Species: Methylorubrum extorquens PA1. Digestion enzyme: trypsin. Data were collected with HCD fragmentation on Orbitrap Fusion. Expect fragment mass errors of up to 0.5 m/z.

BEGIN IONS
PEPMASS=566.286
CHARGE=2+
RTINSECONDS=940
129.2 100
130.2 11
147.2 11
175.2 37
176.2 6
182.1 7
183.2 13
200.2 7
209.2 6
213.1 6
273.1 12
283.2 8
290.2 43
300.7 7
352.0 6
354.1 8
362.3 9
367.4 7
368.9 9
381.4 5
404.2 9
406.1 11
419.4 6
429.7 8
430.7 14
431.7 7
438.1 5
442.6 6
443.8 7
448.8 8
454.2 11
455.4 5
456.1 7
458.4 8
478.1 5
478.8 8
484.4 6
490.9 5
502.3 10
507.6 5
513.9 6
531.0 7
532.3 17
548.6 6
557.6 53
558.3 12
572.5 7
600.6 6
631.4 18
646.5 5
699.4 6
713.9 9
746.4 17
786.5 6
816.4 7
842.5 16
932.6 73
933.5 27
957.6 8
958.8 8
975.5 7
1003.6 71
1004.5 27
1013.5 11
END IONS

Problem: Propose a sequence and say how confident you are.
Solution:
1. KAGEDVIEDR [near certain, 99%]

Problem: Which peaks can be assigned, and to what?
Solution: 175.2 is y1; 290.2 is y2; 532.3 is y4; 631.4 is y5; 746.4 is y6; 932.6 is y8; 1003.6 is y9; 502.3 is y9++; 200.2 is b2; 842.5 is b8; 957.6 is b9; 273.1 is y2-NH3; 182.1 is b2-H2O; 183.2 is b2-NH3; 484.4 is b5-NH3; 557.6 is precursor-H2O++; 933.5 is y8 iso1; 1004.5 is y9 iso1

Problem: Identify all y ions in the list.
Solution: y1, y2, y4, y5, y6, y8 and y9.

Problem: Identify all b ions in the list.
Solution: b2, b8 and b9.